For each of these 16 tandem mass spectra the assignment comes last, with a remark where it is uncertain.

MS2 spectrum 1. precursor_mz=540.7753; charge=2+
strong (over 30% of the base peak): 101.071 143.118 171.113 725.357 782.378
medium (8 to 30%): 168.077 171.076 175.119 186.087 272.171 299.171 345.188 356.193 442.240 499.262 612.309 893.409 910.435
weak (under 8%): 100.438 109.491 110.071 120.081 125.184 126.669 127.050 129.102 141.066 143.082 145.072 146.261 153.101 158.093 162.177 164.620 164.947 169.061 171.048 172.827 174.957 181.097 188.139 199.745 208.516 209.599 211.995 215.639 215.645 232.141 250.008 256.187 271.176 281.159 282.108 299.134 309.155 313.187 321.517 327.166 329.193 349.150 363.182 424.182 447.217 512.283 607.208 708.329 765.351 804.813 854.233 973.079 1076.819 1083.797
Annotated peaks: 175.119 (y(1)) | 232.141 (y(2)) | 345.188 (y(3)) | 442.240 (y(4)) | 499.262 (y(5)) | 612.309 (y(6)) | 725.357 (y(7)) | 363.182 (y(7)++) | 782.378 (y(8)) | 910.435 (y(9)) | 171.113 (b(2)) | 299.171 (b(3)) | 356.193 (b(4)) | 158.093 (y(1)-NH3) | 708.329 (y(7)-NH3) | 765.351 (y(8)-NH3) | 893.409 (y(9)-NH3) | 153.101 (b(2)-H2O) | 281.159 (b(3)-H2O) | 143.118 (a(2)) | 271.176 (a(3)) | 143.082 (internal-GP(ox)-CO) | 171.076 (internal-GP(ox)) | 186.087 (internal-QG) | 299.134 (internal-QGP(ox)) | 101.071 (imm. Q)
Likeliest peptide: GLQGP(ox)P(ox)GPP(ox)GR - leaning / GLQGP(ox)P(ox)GP(ox)PGR - doubtful
Same sequence; the site is what is uncertain.

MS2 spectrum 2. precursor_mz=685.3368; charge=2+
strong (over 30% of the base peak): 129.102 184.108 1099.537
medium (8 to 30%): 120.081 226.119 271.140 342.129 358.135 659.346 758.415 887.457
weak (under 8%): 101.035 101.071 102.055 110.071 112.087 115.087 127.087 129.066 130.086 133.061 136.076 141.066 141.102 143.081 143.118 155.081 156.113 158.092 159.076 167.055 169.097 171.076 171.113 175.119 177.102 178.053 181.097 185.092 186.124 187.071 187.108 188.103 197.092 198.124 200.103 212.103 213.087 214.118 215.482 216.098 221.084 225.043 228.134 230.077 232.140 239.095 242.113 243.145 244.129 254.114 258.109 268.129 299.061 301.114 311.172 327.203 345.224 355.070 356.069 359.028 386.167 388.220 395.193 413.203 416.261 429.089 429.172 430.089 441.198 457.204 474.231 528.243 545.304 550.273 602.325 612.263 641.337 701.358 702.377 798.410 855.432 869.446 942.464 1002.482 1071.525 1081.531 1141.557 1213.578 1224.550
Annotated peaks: 175.119 (y(1)) | 232.140 (y(2)) | 345.224 (y(3)) | 416.261 (y(4)) | 545.304 (y(5)) | 602.325 (y(6)) | 659.346 (y(7)) | 758.415 (y(8)) | 887.457 (y(9)) | 1002.482 (y(10)) | 1099.537 (y(11)) | 550.273 (y(11)++) | 1213.578 (y(12)) | 271.140 (b(2)) | 612.263 (b(5)) | 158.092 (y(1)-NH3) | 641.337 (y(7)-H2O) | 869.446 (y(9)-H2O) | 1081.531 (y(11)-H2O) | 254.114 (b(2)-NH3) | 129.102 (a(1)) | 243.145 (a(2)) | 143.118 (internal-LG-CO) | 159.076 (internal-GE-CO) | 171.113 (internal-LG) | 184.108 (internal-NP-CO) | 185.092 (internal-PD-CO) | 187.071 (internal-GE) | 212.103 (internal-NP) | 213.087 (internal-PD) | 214.118 (internal-VGG) | 258.109 (internal-GEA) | 342.129 (internal-PDE) | 441.198 (internal-PDEV) | 102.055 (imm. E) | 112.087 (imm. R-NH3)
Likeliest peptide: (cam)-VNPDEVGGEALGR - fairly confident
Bonds covered: 12 of 12

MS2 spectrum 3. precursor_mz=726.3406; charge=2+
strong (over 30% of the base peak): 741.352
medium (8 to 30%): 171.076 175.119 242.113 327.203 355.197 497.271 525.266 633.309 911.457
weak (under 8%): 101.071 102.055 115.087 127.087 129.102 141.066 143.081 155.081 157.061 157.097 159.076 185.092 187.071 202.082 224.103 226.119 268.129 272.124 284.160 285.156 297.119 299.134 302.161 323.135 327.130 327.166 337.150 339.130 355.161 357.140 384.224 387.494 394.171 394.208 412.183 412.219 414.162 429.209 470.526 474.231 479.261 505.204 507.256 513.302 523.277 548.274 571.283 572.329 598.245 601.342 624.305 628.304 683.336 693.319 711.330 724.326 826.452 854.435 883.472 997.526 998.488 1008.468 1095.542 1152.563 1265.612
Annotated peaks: 175.119 (y(1)) | 474.231 (y(4)) | 571.283 (y(5)) | 628.304 (y(6)) | 741.352 (y(7)) | 854.435 (y(8)) | 911.457 (y(9)) | 998.488 (y(10)) | 1095.542 (y(11)) | 548.274 (y(11)++) | 1152.563 (y(12)) | 1265.612 (y(13)) | 633.309 (y(13)++) | 187.071 (b(2)) | 357.140 (b(4)) | 598.245 (b(7)) | 711.330 (b(8)) | 724.326 (y(7)-NH3) | 624.305 (y(13)-H2O++) | 339.130 (b(4)-H2O) | 693.319 (b(8)-H2O) | 159.076 (a(2)) | 272.124 (a(3)) | 683.336 (a(8)) | 127.087 (internal-GP-CO) | 143.081 (internal-P(ox)G-CO) | 155.081 (internal-GP) | 157.097 (internal-PS-CO) | 171.076 (internal-P(ox)G) | 185.092 (internal-PS) | 224.103 (internal-GPS-H2O) | 242.113 (internal-GPS) | 268.129 (internal-P(ox)GP) | 284.160 (internal-GLP(ox)) | 299.134 (internal-GPSG) | 355.161 (internal-P(ox)GPS) | 355.197 (internal-PSGL) | 412.183 (internal-P(ox)GPSG) | 525.266 (internal-P(ox)GPSGL) | 102.055 (imm. E)
Likeliest peptide: GEP(ox)GPSGLP(ox)GPP(ox)GER - leaning

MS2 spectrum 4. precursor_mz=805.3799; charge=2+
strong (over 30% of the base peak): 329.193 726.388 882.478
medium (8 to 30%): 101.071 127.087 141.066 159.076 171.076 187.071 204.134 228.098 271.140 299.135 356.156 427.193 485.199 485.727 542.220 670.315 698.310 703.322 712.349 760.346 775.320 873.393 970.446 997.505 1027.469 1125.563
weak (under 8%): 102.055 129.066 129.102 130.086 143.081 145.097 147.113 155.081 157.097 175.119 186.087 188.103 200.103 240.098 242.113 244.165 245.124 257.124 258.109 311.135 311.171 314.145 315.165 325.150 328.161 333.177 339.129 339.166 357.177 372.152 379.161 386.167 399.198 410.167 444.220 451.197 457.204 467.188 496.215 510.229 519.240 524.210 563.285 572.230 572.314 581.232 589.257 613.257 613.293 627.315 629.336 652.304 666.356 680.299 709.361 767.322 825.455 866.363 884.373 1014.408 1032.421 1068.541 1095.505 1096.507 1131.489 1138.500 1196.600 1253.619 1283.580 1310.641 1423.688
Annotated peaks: 175.119 (y(1)) | 329.193 (y(3)) | 444.220 (y(4)) | 572.314 (y(5)) | 629.336 (y(6)) | 726.388 (y(7)) | 825.455 (y(8)) | 882.478 (y(9)) | 997.505 (y(10)) | 1068.541 (y(11)) | 1125.563 (y(12)) | 563.285 (y(12)++) | 1196.600 (y(13)) | 1253.619 (y(14)) | 627.315 (y(14)++) | 1310.641 (y(15)) | 1423.688 (y(16)) | 712.349 (y(16)++) | 187.071 (b(2)) | 485.199 (b(6)) | 542.220 (b(7)) | 613.257 (b(8)) | 884.373 (b(11)) | 427.193 (y(4)-NH3) | 709.361 (y(7)-NH3) | 339.129 (b(4)-H2O) | 467.188 (b(6)-H2O) | 524.210 (b(7)-H2O) | 866.363 (b(11)-H2O) | 159.076 (a(2)) | 457.204 (a(6)) | 101.071 (internal-GA-CO) | 127.087 (internal-PG-CO) | 129.066 (internal-GA) | 129.102 (internal-GV-CO) | 143.081 (internal-P(ox)G-CO) | 155.081 (internal-PG) | 157.097 (internal-GV) | 171.076 (internal-P(ox)G) | 186.087 (internal-GGA) | 200.103 (internal-AGA) | 228.098 (internal-P(ox)GG) | 257.124 (internal-GAGA) | 299.135 (internal-P(ox)GGA) | 311.171 (internal-GVPG) | 356.156 (internal-P(ox)GGAG) | 102.055 (imm. E)
Likeliest peptide: GEP(ox)GGAGADGVPGKDGPR - fairly confident
Bonds covered: 15 of 17
Protein: Collagen alpha-1(III) chain (Col3a1, P08121)
Taxon: Mus musculus

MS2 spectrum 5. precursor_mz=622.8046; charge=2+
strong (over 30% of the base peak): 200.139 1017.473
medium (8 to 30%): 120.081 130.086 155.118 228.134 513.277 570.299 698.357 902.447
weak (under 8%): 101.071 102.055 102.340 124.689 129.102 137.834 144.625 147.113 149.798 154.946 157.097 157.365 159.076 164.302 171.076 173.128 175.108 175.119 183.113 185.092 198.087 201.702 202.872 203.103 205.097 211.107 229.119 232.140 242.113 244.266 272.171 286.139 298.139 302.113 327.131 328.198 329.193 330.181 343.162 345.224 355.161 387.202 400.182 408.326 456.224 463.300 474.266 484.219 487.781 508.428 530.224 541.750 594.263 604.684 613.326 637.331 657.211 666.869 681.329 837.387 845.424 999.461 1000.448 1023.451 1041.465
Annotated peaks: 175.119 (y(1)) | 272.171 (y(2)) | 329.193 (y(3)) | 513.277 (y(5)) | 570.299 (y(6)) | 698.357 (y(7)) | 845.424 (y(8)) | 902.447 (y(9)) | 1017.473 (y(10)) | 228.134 (b(2)) | 343.162 (b(3)) | 400.182 (b(4)) | 681.329 (y(7)-NH3) | 999.461 (y(10)-H2O) | 1000.448 (y(10)-NH3) | 200.139 (a(2)) | 157.097 (internal-PS-CO) | 185.092 (internal-PS) | 205.097 (internal-GF) | 229.119 (internal-LD) | 242.113 (internal-GPS) | 286.139 (internal-LDG) | 101.071 (imm. Q) | 120.081 (imm. F)
Likeliest peptide: (cam)-GLDGFQGPSGPR - tentative

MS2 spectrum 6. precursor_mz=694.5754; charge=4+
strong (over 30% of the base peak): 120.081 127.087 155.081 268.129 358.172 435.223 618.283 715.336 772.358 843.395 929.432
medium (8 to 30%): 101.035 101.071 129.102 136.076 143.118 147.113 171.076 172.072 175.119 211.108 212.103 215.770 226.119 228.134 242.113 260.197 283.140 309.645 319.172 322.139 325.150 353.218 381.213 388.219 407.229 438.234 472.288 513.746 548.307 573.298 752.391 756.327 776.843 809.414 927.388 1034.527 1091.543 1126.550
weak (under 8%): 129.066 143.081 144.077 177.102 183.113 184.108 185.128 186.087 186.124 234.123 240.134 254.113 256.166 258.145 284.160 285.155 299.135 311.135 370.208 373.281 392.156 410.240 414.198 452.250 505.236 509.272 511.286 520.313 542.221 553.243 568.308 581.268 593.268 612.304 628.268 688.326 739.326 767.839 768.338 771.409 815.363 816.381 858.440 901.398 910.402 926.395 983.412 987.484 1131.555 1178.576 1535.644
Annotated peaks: 175.119 (y(1)) | 319.172 (y(3)) | 505.236 (y(5)) | 618.283 (y(6)) | 309.645 (y(6)++) | 715.336 (y(7)) | 358.172 (y(7)++) | 772.358 (y(8)) | 843.395 (y(9)) | 1126.550 (y(12)) | 612.304 (y(13)++) | 186.087 (b(2)) | 299.135 (b(3)) | 776.843 (b(17)++) | 910.402 (b(20)++) | 926.395 (b(10)-NH3) | 983.412 (b(11)-NH3) | 739.326 (b(16)-H2O++) | 1535.644 (b(17)-NH3) | 767.839 (b(17)-H2O++) | 901.398 (b(20)-H2O++) | 101.071 (a(1)) | 226.119 (internal-AGP) | 268.129 (internal-GPP(ox)) | 284.160 (internal-P(ox)GL) | 325.150 (internal-GPP(ox)G) | 381.213 (internal-PP(ox)GL) | 452.250 (internal-PP(ox)GLA) | 509.272 (internal-PP(ox)GLAG) | 553.243 (internal-PP(ox)GPMG) | 768.338 (b(17)-H2O++ isotope)
Likeliest peptide: QGP(ox)SGASGERGPP(ox)GPMGPP(ox)GLAGPP(ox)GESGR - doubtful

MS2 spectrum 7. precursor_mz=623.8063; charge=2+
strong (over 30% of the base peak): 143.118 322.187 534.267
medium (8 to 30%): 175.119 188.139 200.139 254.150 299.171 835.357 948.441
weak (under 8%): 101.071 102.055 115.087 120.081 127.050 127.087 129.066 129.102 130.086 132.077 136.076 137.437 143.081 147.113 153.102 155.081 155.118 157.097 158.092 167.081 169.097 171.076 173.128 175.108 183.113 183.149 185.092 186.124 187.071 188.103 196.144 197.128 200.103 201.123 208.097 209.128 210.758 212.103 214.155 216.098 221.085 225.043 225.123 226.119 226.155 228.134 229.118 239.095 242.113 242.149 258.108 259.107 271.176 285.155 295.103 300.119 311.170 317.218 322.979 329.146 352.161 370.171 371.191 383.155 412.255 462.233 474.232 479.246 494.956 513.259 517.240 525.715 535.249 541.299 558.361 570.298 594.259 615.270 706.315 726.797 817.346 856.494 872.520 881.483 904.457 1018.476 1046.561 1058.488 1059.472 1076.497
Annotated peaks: 175.119 (y(1)) | 322.187 (y(2)) | 534.267 (y(4)) | 706.315 (y(6)) | 835.357 (y(7)) | 948.441 (y(8)) | 1076.497 (y(9)) | 299.171 (b(2)) | 412.255 (b(3)) | 541.299 (b(4)) | 158.092 (y(1)-NH3) | 517.240 (y(4)-NH3) | 817.346 (y(7)-H2O) | 1058.488 (y(9)-H2O) | 1059.472 (y(9)-NH3) | 143.118 (a(1)) | 271.176 (a(2)) | 187.071 (internal-EG) | 214.155 (internal-QI-CO) | 242.149 (internal-QI) | 371.191 (internal-QIE) | 101.071 (imm. Q) | 102.055 (imm. E) | 120.081 (imm. F)
Likeliest peptide: (cam)-IQIEGDPDFR - fairly confident
Bonds covered: 7 of 9
Protein: Periostin (Postn, Q62009)
Taxon: Mus musculus

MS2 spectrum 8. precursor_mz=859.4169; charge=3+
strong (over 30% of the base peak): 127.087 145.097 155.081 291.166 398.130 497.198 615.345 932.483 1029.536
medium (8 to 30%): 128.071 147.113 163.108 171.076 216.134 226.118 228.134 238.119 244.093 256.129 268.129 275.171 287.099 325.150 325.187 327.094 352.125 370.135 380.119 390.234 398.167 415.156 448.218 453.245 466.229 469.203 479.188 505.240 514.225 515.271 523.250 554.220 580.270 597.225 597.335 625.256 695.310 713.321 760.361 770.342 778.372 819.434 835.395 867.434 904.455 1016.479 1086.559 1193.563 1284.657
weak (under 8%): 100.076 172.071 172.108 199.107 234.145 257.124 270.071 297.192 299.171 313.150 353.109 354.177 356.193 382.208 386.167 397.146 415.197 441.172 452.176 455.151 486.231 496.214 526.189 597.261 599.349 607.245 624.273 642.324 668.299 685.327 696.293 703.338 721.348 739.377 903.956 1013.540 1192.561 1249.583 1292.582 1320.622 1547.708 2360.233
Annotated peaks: none made
Likeliest peptide: unidentified

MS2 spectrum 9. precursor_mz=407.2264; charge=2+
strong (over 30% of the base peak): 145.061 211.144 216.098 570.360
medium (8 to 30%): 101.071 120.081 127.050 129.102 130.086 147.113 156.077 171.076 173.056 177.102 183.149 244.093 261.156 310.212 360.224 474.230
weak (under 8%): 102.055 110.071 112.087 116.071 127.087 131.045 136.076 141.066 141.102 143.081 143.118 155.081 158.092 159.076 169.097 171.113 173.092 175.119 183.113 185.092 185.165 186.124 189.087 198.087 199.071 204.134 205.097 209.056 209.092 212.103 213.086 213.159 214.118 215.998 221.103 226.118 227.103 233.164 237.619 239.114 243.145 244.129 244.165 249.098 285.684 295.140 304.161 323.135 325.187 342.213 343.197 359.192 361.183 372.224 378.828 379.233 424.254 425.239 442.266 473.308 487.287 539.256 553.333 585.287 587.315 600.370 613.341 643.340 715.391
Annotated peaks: 147.113 (y(1)) | 261.156 (y(2)) | 360.224 (y(3)) | 473.308 (y(4)) | 570.360 (y(5)) | 285.684 (y(5)++) | 173.056 (b(1)) | 244.093 (b(2)) | 129.102 (y(1)-H2O) | 130.086 (y(1)-NH3) | 243.145 (y(2)-H2O) | 244.129 (y(2)-NH3) | 342.213 (y(3)-H2O) | 343.197 (y(3)-NH3) | 553.333 (y(5)-NH3) | 323.135 (b(3)-H2O) | 145.061 (a(1)) | 216.098 (a(2)) | 141.102 (internal-AP-CO) | 169.097 (internal-AP) | 183.149 (internal-PI-CO) | 185.165 (internal-IV-CO) | 186.124 (internal-VN-CO) | 211.144 (internal-PI) | 213.159 (internal-IV) | 214.118 (internal-VN) | 310.212 (internal-PIV) | 424.254 (internal-PIVN)
Likeliest peptide: (cam)-DAPIVNK - fairly confident
Bonds covered: 6 of 6
Protein: Fibronectin (FN1, P02751)
Taxon: Homo sapiens

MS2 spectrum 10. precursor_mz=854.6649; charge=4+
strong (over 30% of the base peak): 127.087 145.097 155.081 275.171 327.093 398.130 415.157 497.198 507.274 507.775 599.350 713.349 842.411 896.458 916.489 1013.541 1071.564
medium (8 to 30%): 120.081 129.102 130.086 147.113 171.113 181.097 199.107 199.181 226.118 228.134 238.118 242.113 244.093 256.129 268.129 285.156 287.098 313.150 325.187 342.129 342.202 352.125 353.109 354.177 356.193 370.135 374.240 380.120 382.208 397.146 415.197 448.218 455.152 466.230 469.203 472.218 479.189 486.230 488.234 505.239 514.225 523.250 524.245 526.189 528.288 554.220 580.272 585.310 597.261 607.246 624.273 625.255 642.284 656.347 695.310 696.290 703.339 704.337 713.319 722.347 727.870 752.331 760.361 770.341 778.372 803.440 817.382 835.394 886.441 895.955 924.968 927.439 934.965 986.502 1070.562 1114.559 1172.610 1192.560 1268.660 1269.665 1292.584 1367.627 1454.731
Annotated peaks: none made
Likeliest peptide: unassigned

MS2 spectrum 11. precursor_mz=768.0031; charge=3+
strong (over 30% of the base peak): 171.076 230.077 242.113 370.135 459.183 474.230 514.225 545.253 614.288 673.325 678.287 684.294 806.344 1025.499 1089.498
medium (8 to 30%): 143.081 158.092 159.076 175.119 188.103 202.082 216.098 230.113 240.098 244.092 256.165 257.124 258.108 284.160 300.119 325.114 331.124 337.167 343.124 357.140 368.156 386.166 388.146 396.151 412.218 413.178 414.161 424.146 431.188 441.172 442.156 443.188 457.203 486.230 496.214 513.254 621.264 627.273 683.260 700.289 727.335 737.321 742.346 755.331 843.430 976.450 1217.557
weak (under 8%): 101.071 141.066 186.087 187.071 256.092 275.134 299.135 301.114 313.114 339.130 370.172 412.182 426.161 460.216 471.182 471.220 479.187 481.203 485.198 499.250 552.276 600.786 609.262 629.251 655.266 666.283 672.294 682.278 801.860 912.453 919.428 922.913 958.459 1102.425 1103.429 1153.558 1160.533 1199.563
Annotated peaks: 175.119 (y(1)) | 474.230 (y(4)) | 621.264 (y(5)) | 678.287 (y(6)) | 806.344 (y(7)) | 919.428 (y(8)) | 460.216 (y(8)++) | 976.450 (y(9)) | 1089.498 (y(10)) | 545.253 (y(10)++) | 258.108 (b(3)) | 412.182 (b(5)) | 158.092 (y(1)-NH3) | 457.203 (y(4)-NH3) | 614.288 (y(6)-CH4SO) | 742.346 (y(7)-CH4SO) | 912.453 (y(9)-CH4SO) | 1025.499 (y(10)-CH4SO) | 513.254 (y(10)-CH4SO++) | 672.294 (y(13)-NH3++) | 240.098 (b(3)-H2O) | 481.203 (b(6)-H2O) | 230.113 (a(3)) | 242.113 (internal-GPS) | 284.160 (internal-P(ox)GL) | 299.135 (internal-GPSG) | 300.119 (internal-P(ox)GE) | 331.124 (internal-GDTG) | 412.218 (internal-P(ox)GLQ) | 101.071 (imm. Q)
Likeliest peptide: GSP(ox)GPSGTP(ox)GDTGP(ox)P(ox)GLQGM(ox)P(ox)GER - doubtful / GSP(ox)GP(ox)SGTP(ox)GDTGPP(ox)GLQGM(ox)P(ox)GER - doubtful
Same sequence; the site is what is uncertain.

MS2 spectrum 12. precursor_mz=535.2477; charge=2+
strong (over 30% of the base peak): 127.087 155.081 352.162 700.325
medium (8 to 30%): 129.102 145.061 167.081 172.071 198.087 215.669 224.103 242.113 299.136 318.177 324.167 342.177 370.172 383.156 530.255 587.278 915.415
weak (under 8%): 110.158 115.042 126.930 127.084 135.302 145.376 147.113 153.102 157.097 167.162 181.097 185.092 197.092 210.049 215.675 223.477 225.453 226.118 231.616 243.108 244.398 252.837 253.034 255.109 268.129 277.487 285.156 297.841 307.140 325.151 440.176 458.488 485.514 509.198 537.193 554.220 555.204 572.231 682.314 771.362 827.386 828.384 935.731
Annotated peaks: 147.113 (y(1)) | 318.177 (y(3)) | 530.255 (y(5)) | 587.278 (y(6)) | 700.325 (y(7)) | 771.362 (y(8)) | 828.384 (y(9)) | 915.415 (y(10)) | 155.081 (b(2)) | 242.113 (b(3)) | 299.136 (b(4)) | 370.172 (b(5)) | 129.102 (y(1)-H2O) | 682.314 (y(7)-H2O) | 224.103 (b(3)-H2O) | 352.162 (b(5)-H2O) | 127.087 (a(2)) | 342.177 (a(5)) | 145.061 (internal-SG) | 157.097 (internal-PS-CO) | 167.081 (internal-PS-H2O) | 172.071 (internal-GN) | 185.092 (internal-PS) | 268.129 (internal-P(ox)GP) | 383.156 (internal-P(ox)GPD) | 440.176 (internal-P(ox)GPDG) | 554.220 (internal-P(ox)GPDGN)
Likeliest peptide: GPSGAP(ox)GPDGNK - fairly confident
Bonds covered: 8 of 11
Protein: Collagen alpha-2(I) chain (Col1a2, Q01149)
Taxon: Mus musculus

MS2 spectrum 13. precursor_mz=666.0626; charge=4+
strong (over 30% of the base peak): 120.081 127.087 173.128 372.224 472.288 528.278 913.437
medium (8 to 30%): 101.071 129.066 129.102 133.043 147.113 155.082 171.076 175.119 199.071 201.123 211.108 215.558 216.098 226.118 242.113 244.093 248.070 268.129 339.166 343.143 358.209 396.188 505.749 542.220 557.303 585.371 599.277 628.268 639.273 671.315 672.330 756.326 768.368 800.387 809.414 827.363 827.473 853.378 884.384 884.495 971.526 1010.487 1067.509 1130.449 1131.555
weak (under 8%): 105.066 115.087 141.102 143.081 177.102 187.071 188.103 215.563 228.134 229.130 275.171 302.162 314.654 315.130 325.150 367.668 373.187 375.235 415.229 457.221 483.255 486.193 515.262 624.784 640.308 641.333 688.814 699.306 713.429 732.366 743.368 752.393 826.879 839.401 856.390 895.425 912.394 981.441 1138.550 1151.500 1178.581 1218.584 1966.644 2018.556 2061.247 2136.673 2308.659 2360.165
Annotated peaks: 147.113 (y(1)) | 275.171 (y(3)) | 372.224 (y(4)) | 557.303 (y(6)) | 672.330 (y(7)) | 743.368 (y(8)) | 800.387 (y(9)) | 913.437 (y(10)) | 457.221 (y(10)++) | 1010.487 (y(11)) | 505.749 (y(11)++) | 1067.509 (y(12)) | 1138.550 (y(13)) | 129.066 (b(2)) | 242.113 (b(3)) | 756.326 (b(8)) | 827.363 (b(9)) | 884.384 (b(10)) | 981.441 (b(11)) | 1151.500 (b(13)) | 624.784 (b(14)++) | 688.814 (b(16)++) | 129.102 (y(1)-H2O) | 201.123 (y(2)-NH3) | 483.255 (y(5)-NH3) | 895.425 (y(10)-H2O) | 101.071 (a(2)) | 856.390 (a(10)) | 226.118 (internal-AGP) | 244.093 (internal-GAD) | 268.129 (internal-GPP(ox)) | 315.130 (internal-GEAG) | 325.150 (internal-GPP(ox)G) | 339.166 (internal-AGPP(ox)) | 373.187 (internal-PAGF) | 396.188 (internal-P(ox)GPAG) | 542.220 (internal-P(ox)GADGQ) | 628.268 (internal-P(ox)GDRGE) | 120.081 (imm. F)
Likeliest peptide: GAP(ox)GDRGEAGPP(ox)GPAGFAGPP(ox)GADGQPGAK - leaning

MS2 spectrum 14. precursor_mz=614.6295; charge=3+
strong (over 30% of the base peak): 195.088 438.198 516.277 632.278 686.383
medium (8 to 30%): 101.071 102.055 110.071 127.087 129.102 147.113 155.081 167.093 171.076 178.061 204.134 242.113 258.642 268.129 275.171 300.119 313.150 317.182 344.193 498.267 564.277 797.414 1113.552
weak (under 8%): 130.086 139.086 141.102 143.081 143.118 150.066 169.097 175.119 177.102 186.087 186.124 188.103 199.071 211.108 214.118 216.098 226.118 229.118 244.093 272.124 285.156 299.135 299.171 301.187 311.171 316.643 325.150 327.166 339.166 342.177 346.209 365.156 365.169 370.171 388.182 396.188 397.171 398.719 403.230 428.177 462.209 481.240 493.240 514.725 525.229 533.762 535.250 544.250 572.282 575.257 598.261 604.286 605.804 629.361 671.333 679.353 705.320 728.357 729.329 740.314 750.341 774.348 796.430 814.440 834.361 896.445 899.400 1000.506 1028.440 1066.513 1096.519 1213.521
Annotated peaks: 147.113 (y(1)) | 204.134 (y(2)) | 275.171 (y(3)) | 346.209 (y(4)) | 403.230 (y(5)) | 516.277 (y(6)) | 258.642 (y(6)++) | 629.361 (y(7)) | 686.383 (y(8)) | 814.440 (y(9)) | 1000.506 (y(11)) | 1113.552 (y(12)) | 605.804 (y(13)++) | 195.088 (b(2)) | 365.156 (b(4)) | 462.209 (b(5)) | 575.257 (b(6)) | 632.278 (b(7)) | 316.643 (b(7)++) | 729.329 (b(8)) | 365.169 (b(8)++) | 899.400 (b(10)) | 1028.440 (b(11)) | 514.725 (b(11)++) | 1213.521 (b(13)) | 129.102 (y(1)-H2O) | 130.086 (y(1)-NH3) | 186.124 (y(2)-H2O) | 797.414 (y(9)-NH3) | 1096.519 (y(12)-NH3) | 598.261 (b(13)-H2O++) | 167.093 (a(2)) | 604.286 (a(7)) | 127.087 (internal-GP-CO) | 143.081 (internal-AA) | 155.081 (internal-GP) | 171.076 (internal-P(ox)G) | 186.087 (internal-QG) | 211.108 (internal-PP(ox)) | 242.113 (internal-P(ox)GA) | 268.129 (internal-P(ox)GP) | 299.171 (internal-QGL) | 300.119 (internal-P(ox)GE) | 313.150 (internal-P(ox)GAA) | 325.150 (internal-GPP(ox)G) | 370.171 (internal-P(ox)GAAG) | 397.171 (internal-PP(ox)GE) | 428.177 (internal-P(ox)GEQ) | 438.198 (internal-P(ox)GPP(ox)G) | 525.229 (internal-PP(ox)GEQ) | 535.250 (internal-P(ox)GPP(ox)GP) | 101.071 (imm. Q) | 102.055 (imm. E) | 110.071 (imm. H)
Likeliest peptide: GHP(ox)GPP(ox)GPP(ox)GEQGLP(ox)GAAGK - leaning

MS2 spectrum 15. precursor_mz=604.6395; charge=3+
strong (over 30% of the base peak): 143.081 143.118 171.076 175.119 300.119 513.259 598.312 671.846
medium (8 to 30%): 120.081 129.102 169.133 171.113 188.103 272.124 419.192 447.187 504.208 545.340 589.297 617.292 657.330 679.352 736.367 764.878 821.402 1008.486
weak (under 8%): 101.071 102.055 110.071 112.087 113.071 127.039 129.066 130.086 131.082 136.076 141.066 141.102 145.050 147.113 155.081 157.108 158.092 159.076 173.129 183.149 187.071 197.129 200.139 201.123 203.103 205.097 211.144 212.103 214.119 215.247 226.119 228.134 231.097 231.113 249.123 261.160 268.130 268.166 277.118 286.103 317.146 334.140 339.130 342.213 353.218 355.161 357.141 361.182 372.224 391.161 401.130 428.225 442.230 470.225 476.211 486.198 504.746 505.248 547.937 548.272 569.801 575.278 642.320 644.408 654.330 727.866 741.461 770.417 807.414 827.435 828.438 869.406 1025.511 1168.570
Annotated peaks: 175.119 (y(1)) | 361.182 (y(3)) | 428.225 (y(8)++) | 1025.511 (y(10)) | 513.259 (y(10)++) | 569.801 (y(11)++) | 598.312 (y(12)++) | 671.846 (y(13)++) | 736.367 (y(14)++) | 764.878 (y(15)++) | 821.402 (y(16)++) | 547.937 (y(16)+++) | 171.113 (b(2)) | 470.225 (b(5)) | 617.292 (b(6)) | 157.108 (y(1)-H2O) | 158.092 (y(1)-NH3) | 654.330 (y(6)-NH3) | 1008.486 (y(10)-NH3) | 504.746 (y(10)-NH3++) | 143.118 (a(2)) | 442.230 (a(5)) | 589.297 (a(6)) | 101.071 (internal-AG-CO) | 129.066 (internal-AG) | 143.081 (internal-P(ox)G-CO) | 155.081 (internal-GP) | 159.076 (internal-GE-CO) | 171.076 (internal-P(ox)G) | 187.071 (internal-GE) | 205.097 (internal-FG) | 226.119 (internal-AGP) | 249.123 (internal-EF-CO) | 277.118 (internal-EF) | 300.119 (internal-P(ox)GE) | 334.140 (internal-GEF) | 355.161 (internal-P(ox)GP(ox)A) | 391.161 (internal-GEFG) | 447.187 (internal-P(ox)GEF) | 504.208 (internal-P(ox)GEFG) | 102.055 (imm. E) | 112.087 (imm. R-NH3) | 120.081 (imm. F) | 505.248 (y(10)-NH3++ isotope) | 548.272 (y(16)+++ isotope)
Likeliest peptide: GLP(ox)GEFGLP(ox)GP(ox)AGPRGER - leaning / GLP(ox)GEFGLP(ox)GPAGP(ox)RGER - doubtful
Same sequence; the site is what is uncertain.

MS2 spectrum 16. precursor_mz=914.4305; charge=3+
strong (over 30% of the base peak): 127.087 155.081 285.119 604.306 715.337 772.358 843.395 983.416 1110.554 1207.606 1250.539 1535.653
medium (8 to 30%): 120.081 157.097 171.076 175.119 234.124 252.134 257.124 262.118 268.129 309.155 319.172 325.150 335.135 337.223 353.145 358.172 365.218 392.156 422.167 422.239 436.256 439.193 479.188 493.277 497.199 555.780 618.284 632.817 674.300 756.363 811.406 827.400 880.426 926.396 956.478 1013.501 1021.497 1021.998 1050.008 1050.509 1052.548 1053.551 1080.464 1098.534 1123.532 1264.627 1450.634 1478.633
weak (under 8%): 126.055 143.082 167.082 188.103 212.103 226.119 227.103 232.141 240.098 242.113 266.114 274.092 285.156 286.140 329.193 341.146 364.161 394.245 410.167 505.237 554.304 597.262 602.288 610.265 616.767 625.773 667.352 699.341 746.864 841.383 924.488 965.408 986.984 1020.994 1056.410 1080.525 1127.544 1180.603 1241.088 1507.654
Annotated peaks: 175.119 (y(1)) | 232.141 (y(2)) | 329.193 (y(3)) | 1110.554 (y(11)) | 555.780 (y(11)++) | 1207.606 (y(12)) | 604.306 (y(12)++) | 1050.509 (y(22)++) | 1127.544 (y(24)++) | 341.146 (b(4)) | 266.114 (b(3)-H2O) | 120.081 (imm. F)
Likeliest peptide: GQ(deam)PGFPGPSGQPGQSGPPGQHGFPGTPGR - doubtful

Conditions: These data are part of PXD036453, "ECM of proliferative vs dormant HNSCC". Species listed for the study: Homo sapiens and Mus musculus. Sample details: strain: HEp3; material: tumor xenograft; health: head and neck squamous cell carcinoma; tumor state: proliferative; extract: decellularized ECM-enriched insoluble fraction. Digestion enzyme: trypsin. Note that the instrument was LTQ Orbitrap Velos.